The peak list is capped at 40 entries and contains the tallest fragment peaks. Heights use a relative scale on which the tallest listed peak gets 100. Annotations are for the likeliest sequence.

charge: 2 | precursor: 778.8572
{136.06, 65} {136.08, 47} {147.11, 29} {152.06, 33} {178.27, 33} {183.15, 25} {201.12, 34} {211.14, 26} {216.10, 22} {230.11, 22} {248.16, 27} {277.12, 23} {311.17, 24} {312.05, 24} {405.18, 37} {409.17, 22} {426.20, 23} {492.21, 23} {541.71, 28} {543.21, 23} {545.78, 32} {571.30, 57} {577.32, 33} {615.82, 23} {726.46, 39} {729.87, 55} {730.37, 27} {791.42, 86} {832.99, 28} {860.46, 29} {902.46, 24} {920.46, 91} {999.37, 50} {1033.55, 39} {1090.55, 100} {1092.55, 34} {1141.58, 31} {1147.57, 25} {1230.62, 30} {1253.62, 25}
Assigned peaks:
147.11  y1 +K
248.16  y2 +T
577.32  y5 +TDI
791.42  y7 +DV
920.46  y8 +E
1033.55  y9 +L
902.46  y8-H2O
1230.62  y11-H3PO4
615.82  y11-H3PO4(2+)
426.20  b4-H3PO4
201.12  a2
729.87  parent-H3PO4(2+)
730.37  parent-H3PO4(2+) iso1
Best candidate: LDT[+79.9663]NLEDVTDITK
ID confidence: firm, 99%
Calculated mass: 1555.7018 Da
Mass error: -1.3 ppm
Matched intensity: 36%
Bonds covered: 6 of 12
Measured neutral mass: 1555.700 Da

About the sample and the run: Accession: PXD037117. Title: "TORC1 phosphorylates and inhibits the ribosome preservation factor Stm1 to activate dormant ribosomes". The study's record names Saccharomyces cerevisiae and Homo sapiens. Sample conditions: extract: phosphopeptides (Fe(III)-IMAC enrichment). Data acquired on Orbitrap Fusion Lumos.